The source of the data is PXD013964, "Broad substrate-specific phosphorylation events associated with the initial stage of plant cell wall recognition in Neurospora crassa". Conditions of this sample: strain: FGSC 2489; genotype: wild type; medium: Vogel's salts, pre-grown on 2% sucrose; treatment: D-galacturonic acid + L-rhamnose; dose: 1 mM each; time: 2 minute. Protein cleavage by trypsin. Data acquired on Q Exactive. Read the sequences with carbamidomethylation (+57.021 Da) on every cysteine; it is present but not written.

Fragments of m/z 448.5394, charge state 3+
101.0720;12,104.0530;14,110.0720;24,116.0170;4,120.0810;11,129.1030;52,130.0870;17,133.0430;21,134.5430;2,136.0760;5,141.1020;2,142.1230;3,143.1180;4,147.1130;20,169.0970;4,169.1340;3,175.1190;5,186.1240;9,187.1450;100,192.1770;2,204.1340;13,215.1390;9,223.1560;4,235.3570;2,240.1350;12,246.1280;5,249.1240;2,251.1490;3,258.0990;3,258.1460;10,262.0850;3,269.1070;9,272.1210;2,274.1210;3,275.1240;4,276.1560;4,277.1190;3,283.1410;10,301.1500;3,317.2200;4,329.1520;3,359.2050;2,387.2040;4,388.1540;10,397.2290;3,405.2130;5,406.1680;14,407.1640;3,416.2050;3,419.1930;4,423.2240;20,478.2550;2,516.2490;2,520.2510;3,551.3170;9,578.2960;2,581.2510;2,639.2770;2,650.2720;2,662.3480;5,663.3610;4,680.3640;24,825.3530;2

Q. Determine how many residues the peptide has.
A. Length: 11 residues.

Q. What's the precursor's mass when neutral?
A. Take the m/z, subtract 1.00728, multiply what remains by 3, and you get 1342.596 Da.

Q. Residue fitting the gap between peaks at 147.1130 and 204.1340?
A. The separation is 57.0210, consistent with glycine (G) at residue mass 57.0215.

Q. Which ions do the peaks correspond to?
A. 104.0530 is immonium M, 110.0720 is immonium H, 129.1030 is y1-H2O, 130.0870 is y1-NH3, 133.0430 is immonium C(cam), 147.1130 is y1, 186.1240 is y2-H2O, 204.1340 is y2, 269.1070 is b2, 317.2200 is y3, 388.1540 is b3-H2O, 406.1680 is b3, 578.2960 is y5, 825.3530 is y7

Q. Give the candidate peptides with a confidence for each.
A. {"MHHLCSTCLGK": "very strong, 99%"}

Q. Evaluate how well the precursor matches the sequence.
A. Error in ppm: +1.4 (calculated m/z 448.5388).

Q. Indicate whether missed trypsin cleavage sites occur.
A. None.

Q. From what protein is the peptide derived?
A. Large ribosomal subunit protein bL32m (mrpl32, Q1K4P1), residues 103 to 113.